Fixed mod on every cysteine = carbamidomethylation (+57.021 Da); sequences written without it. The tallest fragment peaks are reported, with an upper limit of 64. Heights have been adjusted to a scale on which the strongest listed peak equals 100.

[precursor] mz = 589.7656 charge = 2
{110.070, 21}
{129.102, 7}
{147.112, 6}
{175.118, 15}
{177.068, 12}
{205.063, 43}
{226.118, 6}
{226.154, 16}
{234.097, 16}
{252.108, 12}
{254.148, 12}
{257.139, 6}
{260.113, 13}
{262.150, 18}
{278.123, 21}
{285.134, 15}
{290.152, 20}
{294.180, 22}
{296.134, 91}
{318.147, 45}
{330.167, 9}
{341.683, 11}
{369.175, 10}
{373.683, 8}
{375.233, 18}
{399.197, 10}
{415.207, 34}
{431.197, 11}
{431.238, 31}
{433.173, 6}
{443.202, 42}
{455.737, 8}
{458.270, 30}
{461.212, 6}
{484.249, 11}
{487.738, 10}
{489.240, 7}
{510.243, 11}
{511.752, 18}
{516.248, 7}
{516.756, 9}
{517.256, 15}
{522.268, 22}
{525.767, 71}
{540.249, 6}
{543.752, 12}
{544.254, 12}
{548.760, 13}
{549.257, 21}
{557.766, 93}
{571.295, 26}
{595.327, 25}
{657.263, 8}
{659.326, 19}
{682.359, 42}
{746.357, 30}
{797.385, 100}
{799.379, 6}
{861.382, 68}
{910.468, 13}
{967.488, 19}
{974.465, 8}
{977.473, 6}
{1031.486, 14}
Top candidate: M(+15.99)GIDSHM(+15.99)ISR (prob. 0.99)
Modified residues: oxidation on M1 and oxidation on M7
Elemental formula: C46H79N15O17S2
Monoisotopic mass: 1177.5220 Da
Mass error: -4.5 ppm
Matched intensity: 58%
Source protein: PfkB domain protein (Fjoh_4043, A5FCM4)
Interpreted peaks: 110.070 = H immonium | 175.118 = y1 | 177.068 = a2 | 205.063 = b2 | 254.148 = b3-64 | 262.150 = y2 | 290.152 = a3 | 318.147 = b3 | 330.167 = y5^2+ | 341.683 = y6-64^2+ | 369.175 = b4-64 | 373.683 = y6^2+ | 375.233 = y3 | 399.197 = y7-64^2+ | 431.197 = y7^2+ | 433.173 = b4 | 455.737 = y8-64^2+ | 458.270 = y4-64 | 484.249 = y9-64^2+ | 487.738 = y8^2+ | 516.248 = y9^2+ | 522.268 = y4 | 557.766 = p-64^2+ | 595.327 = y5-64 | 657.263 = b6 | 659.326 = y5 | 682.359 = y6-64 | 746.357 = y6 | 797.385 = y7-64 | 861.382 = y7 | 910.468 = y8-64 | 967.488 = y9-64 | 974.465 = y8 | 1031.486 = y9

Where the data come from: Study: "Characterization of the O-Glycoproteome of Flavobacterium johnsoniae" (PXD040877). organism=Flavobacterium johnsoniae UW101. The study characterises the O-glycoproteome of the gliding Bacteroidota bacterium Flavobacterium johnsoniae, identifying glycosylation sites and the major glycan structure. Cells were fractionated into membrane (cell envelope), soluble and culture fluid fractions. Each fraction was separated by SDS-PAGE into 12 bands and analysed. The digest was prepared with trypsin. These spectra were measured on Orbitrap Fusion Lumos.